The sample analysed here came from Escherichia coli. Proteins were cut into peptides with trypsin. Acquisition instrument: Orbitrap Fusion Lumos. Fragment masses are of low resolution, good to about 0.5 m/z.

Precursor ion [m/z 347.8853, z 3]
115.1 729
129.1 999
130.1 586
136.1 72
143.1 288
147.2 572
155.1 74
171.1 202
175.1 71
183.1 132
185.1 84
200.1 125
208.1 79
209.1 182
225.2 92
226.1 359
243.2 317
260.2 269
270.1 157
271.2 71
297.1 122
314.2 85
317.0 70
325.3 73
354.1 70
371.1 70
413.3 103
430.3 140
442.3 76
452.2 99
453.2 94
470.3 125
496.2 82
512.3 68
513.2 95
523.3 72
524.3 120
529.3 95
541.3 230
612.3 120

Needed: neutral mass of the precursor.
1040.634 Da, the result of (m/z minus 1.00728) times 3.

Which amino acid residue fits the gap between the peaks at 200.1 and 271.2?
The two peaks differ by 71.1; this matches alanine (A), residue mass 71.0.

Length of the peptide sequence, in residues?
11 amino acid residues.

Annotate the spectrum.
y1 147.2
y2 260.2
y4 430.3
y5 529.3
b2 143.1
b3 200.1
b4 271.2
b4(2+) 136.1
b6 513.2
b7 612.3
y1-H2O 129.1
y5-NH3 512.3
a2 115.1
y2-NH3 or a4 243.2
y4-NH3 or y8-NH3(2+) 413.3

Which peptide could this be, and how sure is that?
AAGANKVAVIK
Estimated confidence: 99%

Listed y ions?
y1, y2, y4 and y5.

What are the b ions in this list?
b2, b3, b4, b6 and b7.

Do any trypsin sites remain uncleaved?
1 in total, after K6.

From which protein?
Large ribosomal subunit protein bL12 (rplL, P0A7K4), residues 61 to 71.